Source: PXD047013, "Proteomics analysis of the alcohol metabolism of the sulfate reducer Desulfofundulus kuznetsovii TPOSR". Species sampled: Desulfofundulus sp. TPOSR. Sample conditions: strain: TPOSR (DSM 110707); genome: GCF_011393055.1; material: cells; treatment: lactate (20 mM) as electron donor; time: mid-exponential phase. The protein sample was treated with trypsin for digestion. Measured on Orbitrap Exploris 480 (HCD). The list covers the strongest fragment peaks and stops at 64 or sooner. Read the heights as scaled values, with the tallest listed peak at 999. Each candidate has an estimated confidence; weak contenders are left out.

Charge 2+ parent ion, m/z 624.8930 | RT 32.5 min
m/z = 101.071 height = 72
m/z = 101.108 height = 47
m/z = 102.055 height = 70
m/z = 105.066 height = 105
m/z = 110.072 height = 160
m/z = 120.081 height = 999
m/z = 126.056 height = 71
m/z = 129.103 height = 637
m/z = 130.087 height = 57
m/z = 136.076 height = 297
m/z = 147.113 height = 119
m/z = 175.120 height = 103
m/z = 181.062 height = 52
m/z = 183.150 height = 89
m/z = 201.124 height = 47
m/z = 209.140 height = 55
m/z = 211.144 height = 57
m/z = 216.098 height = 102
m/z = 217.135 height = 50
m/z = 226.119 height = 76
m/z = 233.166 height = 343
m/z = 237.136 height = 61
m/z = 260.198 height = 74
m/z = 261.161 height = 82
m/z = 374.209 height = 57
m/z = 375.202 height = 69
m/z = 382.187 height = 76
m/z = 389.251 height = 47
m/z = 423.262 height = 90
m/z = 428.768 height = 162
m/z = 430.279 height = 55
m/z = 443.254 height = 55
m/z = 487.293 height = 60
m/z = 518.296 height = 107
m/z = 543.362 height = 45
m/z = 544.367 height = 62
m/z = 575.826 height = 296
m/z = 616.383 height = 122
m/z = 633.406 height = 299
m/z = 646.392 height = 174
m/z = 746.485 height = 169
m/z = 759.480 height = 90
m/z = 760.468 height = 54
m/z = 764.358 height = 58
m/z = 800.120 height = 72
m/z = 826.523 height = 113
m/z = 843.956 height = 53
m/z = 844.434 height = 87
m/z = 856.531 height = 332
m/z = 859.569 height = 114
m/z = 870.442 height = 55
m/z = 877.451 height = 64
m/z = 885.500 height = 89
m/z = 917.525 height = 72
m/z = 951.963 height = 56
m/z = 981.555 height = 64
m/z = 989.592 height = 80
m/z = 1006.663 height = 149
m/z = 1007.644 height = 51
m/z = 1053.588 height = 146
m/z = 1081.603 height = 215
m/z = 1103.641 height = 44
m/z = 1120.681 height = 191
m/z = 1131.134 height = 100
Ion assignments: [(147.113, "y1 +K"), (260.198, "y2 +L"), (423.262, "y3 +Y"), (633.406, "y5 +PI"), (746.485, "y6 +L"), (859.569, "y7 +I"), (1120.681, "y9 +NF"), (616.383, "b5"), (826.523, "b7 +PI"), (989.592, "b8 +Y"), (129.103, "y1-H2O"), (130.087, "y1-NH3"), (226.119, "b2-NH3"), (101.108, "a1"), (374.209, "internal-PIY"), (375.202, "internal-NFI"), (487.293, "internal-LPIY"), (120.081, "immonium F"), (136.076, "immonium Y")]
Proposed sequence: KNFILPIYLK
Reliability: 0.99
Formula: C63H101N13O13 | Precursor mass error: +5.8 ppm | Bonds covered: 7 of 9 | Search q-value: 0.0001 | Protein match: Trehalose synthase (ADP-glucose) (SAMN02745219_00154, A0A1M6AI09) | Position in protein: 379-388 | Precursor neutral mass: 1247.771 Da
Probable second peptide in the scan: FLSQPFHVAEQFTGRPGVYVPLKETIR, charge 5, m/z 624.14; its peaks: y1 175.120, b2 261.161, y3 389.251, y4 518.296, y5 646.392, y6 759.480, y7 856.531